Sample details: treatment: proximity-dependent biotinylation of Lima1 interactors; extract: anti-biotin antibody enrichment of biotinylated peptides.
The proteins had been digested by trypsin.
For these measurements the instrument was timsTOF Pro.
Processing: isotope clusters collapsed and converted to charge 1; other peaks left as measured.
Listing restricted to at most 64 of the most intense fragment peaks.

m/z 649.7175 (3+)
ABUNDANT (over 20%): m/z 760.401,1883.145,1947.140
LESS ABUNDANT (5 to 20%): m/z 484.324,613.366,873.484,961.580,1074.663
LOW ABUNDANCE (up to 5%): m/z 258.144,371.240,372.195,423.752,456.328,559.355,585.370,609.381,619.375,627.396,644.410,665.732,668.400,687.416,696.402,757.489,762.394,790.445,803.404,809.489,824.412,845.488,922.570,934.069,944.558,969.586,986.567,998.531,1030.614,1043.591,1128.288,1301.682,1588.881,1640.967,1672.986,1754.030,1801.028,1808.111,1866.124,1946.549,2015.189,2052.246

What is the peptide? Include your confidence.
RTILEM[+15.9949]ILGFLKLQQK, 99%

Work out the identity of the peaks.
y2-NH3 258.14
b3 371.24
b6-NH3^2 372.20
a4 456.33
b4 484.32
a5 585.37
b5 613.37
y5 644.41
b6-CH4SO 696.40
y6 757.49
b6 760.40
b7-CH4SO 809.49
a7 845.49
b7 873.48
b8-CH4SO 922.57
y8-NH3 944.56
y8 961.58
b8 986.57
b9 1043.59
y9 1074.66
b14 1672.99
b15 1801.03
prec 1947.14